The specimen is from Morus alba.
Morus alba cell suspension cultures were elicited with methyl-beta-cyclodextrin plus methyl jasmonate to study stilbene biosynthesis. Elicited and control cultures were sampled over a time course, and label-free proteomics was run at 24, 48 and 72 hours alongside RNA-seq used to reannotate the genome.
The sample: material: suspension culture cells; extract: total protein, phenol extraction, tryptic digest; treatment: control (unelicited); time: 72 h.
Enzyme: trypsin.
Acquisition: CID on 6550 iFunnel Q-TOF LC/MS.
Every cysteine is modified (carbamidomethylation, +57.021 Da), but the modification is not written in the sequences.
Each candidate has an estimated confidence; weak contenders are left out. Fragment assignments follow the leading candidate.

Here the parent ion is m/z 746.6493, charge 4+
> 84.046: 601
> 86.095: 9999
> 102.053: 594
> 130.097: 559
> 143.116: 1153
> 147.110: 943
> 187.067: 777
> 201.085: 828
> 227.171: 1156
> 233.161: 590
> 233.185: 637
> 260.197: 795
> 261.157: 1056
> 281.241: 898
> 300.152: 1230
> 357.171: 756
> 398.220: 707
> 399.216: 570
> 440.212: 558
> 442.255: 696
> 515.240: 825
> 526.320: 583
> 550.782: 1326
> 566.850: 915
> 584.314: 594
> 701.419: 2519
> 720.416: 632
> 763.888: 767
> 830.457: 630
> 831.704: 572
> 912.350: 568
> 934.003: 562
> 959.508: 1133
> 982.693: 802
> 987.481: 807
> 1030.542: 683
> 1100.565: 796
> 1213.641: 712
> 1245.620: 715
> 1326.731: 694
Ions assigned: {"y1": 147.110, "y2": 260.197, "y7": 701.419, "y8": 830.457, "y9": 959.508, "y10": 1030.542, "y13": 1245.620, "b2": 261.157, "b9": 987.481, "b10": 1100.565, "b11": 1213.641, "b12": 1326.731, "y16-H2O 2+": 763.888, "y19-NH3 2+": 934.003, "a2": 233.161, "internal AE": 201.085, "internal VDPQ": 440.212, "Imm-E-H2O": 84.046, "Imm-L/I": 86.095, "Imm-E": 102.053}
Candidates: {"FLVDPQTEGIILIGEIGGTAEEDAAALIK": 0.90}
Modified residues: none; Elemental formula: C134H219N31O45; Intensity explained: 62%; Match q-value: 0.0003; Source protein: Succinyl-CoA ligase [ADP-forming] subunit alpha-1 (L484_007391, W9QCM0); Residues: 235-263; Neutral mass: 2982.568 Da; Stretches of unproven order: F1-L2, V3-G9, I13-I16, G17-T19, D23-L27